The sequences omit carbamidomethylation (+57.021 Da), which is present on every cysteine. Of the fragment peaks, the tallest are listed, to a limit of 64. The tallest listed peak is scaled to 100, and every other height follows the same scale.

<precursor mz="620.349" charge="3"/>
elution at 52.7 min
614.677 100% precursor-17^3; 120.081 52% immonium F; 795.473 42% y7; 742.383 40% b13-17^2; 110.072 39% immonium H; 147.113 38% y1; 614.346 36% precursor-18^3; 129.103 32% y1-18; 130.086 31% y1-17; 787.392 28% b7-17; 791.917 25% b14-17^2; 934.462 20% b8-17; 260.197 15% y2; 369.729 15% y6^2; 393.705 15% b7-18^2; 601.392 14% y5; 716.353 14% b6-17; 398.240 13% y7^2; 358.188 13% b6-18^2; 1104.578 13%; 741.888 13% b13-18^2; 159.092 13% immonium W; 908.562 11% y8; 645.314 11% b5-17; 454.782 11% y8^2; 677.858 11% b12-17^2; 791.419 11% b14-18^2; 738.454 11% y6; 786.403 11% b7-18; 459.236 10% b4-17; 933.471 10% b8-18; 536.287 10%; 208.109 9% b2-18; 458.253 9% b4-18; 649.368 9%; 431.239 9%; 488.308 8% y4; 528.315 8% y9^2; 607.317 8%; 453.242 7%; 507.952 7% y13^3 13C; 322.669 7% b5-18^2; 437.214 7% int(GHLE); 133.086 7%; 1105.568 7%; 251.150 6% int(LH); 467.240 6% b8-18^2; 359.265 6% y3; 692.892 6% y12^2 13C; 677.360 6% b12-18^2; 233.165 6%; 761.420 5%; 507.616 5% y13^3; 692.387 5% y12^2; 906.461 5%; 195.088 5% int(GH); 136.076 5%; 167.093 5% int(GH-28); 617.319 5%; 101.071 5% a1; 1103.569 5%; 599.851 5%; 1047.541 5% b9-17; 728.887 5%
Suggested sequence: QPLHWAAFLGHLEVLK
Match confidence: confident, 99%
PTMs: none
Share of listed intensity explained: 88%
Cleavages seen: 11 of 15
From protein: Serine/threonine-protein phosphatase 6 regulatory ankyrin repeat subunit C (ANKRD52, Q8NB46)
Protein positions: 175-190

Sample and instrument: Sample source (organism): Homo sapiens. Sample conditions: strain: HEK293T; medium: DMEM with 10% fetal calf serum and 2 mM glutamine; method: Q Exactive, HCD, label-free. For digestion, trypsin was used. Peptide fragmentation: HCD.